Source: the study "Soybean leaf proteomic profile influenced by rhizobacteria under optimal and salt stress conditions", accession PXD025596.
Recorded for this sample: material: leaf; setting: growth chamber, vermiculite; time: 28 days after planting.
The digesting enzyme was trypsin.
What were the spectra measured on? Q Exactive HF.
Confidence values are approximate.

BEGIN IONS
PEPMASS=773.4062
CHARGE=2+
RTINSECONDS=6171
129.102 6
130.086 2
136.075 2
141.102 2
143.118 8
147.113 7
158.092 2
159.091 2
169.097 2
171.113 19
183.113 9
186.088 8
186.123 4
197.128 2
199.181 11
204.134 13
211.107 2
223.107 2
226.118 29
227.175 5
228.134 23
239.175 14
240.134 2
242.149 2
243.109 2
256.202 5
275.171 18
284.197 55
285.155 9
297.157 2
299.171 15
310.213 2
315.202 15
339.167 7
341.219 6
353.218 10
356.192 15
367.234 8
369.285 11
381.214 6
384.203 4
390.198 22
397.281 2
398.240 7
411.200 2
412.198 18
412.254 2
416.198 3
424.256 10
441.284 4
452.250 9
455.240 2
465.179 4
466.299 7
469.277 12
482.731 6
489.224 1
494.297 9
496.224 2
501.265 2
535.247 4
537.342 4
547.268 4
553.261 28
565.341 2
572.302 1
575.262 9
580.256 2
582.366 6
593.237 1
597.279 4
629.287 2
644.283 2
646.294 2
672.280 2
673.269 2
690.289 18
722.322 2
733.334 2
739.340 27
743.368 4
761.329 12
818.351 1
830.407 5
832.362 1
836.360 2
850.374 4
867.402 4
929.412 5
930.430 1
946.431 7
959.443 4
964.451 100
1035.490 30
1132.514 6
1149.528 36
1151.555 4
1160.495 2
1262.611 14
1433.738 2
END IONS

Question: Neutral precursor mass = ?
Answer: Neutral mass = 2 × (m/z − 1.00728) = 1544.798 Da.

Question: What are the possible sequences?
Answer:
1. IGIINAPQWYDAGK (prob. 99%)

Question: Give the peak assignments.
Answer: 129.102 y1-H2O | 130.086 y1-NH3 | 136.075 imm Y | 141.102 internal-AP-CO | 143.118 a2 | 147.113 y1 | 158.092 internal-NA-CO | 159.091 imm W | 169.097 internal-AP | 171.113 b2 | 186.088 internal-NA | 186.123 y2-H2O | 199.181 internal-II-CO | 204.134 y2 | 226.118 internal-PQ | 227.175 internal-II | 228.134 internal-IN | 256.202 a3 | 275.171 y3 | 284.197 b3 | 297.157 internal-APQ | 299.171 internal-INA | 341.219 internal-IIN | 369.285 a4 | 390.198 y4 | 397.281 b4 | 398.240 internal-GIIN | 411.200 internal-NAPQ | 412.198 internal-PQW | 412.254 internal-IINA | 465.179 internal-WYD | 482.731 y8 2+ | 494.297 b5-NH3 | 535.247 y5-H2O | 553.261 y5 | 575.262 internal-PQWY | 582.366 b6 | 593.237 internal-QWYD | 690.289 internal-PQWYD | 739.340 y6 | 761.329 internal-PQWYDA | 850.374 y7-NH3 | 867.402 y7 | 964.451 y8 | 1035.490 y9 | 1132.514 y10-NH3 | 1149.528 y10 | 1262.611 y11
Likely co-fragmented peptide: MGINPIMM[Oxidation]SAGELESGNAGEPAK, 3+, precursor 774.02. Ions: 315.202 y3 | 416.198 b4 | 501.265 y5 | 572.302 y6 | 743.368 y8 | 959.443 y10